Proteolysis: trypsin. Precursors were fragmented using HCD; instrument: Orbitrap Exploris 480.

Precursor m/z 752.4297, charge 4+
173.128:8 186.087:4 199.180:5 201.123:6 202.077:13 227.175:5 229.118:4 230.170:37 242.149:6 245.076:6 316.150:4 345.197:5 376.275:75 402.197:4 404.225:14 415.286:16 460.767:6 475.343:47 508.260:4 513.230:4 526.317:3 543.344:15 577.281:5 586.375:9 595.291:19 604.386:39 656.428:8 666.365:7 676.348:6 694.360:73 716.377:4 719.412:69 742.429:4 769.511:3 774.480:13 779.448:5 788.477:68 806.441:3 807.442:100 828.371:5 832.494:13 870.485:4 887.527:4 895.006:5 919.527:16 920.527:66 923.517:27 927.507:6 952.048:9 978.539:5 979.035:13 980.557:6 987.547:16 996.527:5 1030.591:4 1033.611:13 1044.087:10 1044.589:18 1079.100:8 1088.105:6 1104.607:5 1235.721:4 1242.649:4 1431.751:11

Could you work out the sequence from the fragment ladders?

The neutral mass is 3005.690 Da for the 4+ precursor at m/z 752.4297.

Reading the y ions from the C-terminus, with water plus a proton (19.018) as the start:
y1 376.275: +357.257 = K(+229.16)
y2 475.343: +99.068 = V
y3 604.386: +129.043 = E
y4 719.412: +115.026 = D
y5 832.494: +113.082 = L/I
y6 919.527: +87.033 = S
y8 1104.607: +185.080 = perhaps A + N, or G + Q (order unknown)
y ion 1431.751: +327.144 = an unread stretch
Spacing between the final y ion and MH+: 1574.95 = an unread stretch

b ions: N-terminus first, starting mass one proton (1.007):
b1 345.197: +344.190 = D with the terminal +229.16
b2 508.260: +163.063 = Y
b3 595.291: +87.031 = S
b4 694.360: +99.069 = V
b5 807.442: +113.082 = L/I
b6 920.527: +113.085 = L/I
b7 1033.611: +113.084 = L/I

Joining the ladders at b 1033.611 and y 1431.751: 542.34 = an unread stretch

These singly charged ions give only part of the sequence: [TMT6plex]-DYSVLLL<gap 542.34><gap 327.144><gap 185.080>SLDEVK[TMT6plex]. Mass does not tell L from I, so L stands for either.

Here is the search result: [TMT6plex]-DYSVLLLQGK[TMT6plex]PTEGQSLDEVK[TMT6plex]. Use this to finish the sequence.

- QGK[TMT6plex]: calculated 542.338, observed 542.34
- PTE: calculated 327.143, observed 327.144
- GQ: calculated 185.080, observed 185.080
Calculated mass 3005.689 Da; observed 3005.690 Da.

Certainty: 0.99
Annotated peaks: 376.275 y_1, 475.343 y_2, 604.386 y_3, 719.412 y_4, 832.494 y_5, 919.527 y_6, 1104.607 y_8, 1431.751 y_11, 716.377 y_11++, 895.006 y_12++, 923.517 y_13++, 987.547 y_14++, 1044.087 y_15++, 345.197 b_1, 508.260 b_2, 595.291 b_3, 694.360 b_4, 807.442 b_5, 920.527 b_6, 1033.611 b_7, 788.477 b_10++, 887.527 b_12++, 952.048 b_13++, 980.557 b_14++, 1044.589 b_15++, 1088.105 b_16++, 586.375 y_3-H2O, 978.539 y_14-H2O++, 979.035 y_14-NH3++, 577.281 b_3-H2O, 676.348 b_4-H2O, 1079.100 b_16-H2O++, 666.365 a_4, 779.448 a_5, 173.128 internal SL-CO, 186.087 internal QG, 199.180 internal LL-CO, 201.123 internal SL, 227.175 internal LL, 229.118 internal LD, 242.149 internal LQ, 245.076 internal DE, 316.150 internal SLD, 415.286 internal GK[TMT6plex], 513.230 internal PTEGQ, 543.344 internal QGK[TMT6plex], 656.428 internal LQGK[TMT6plex], 230.170 tag ion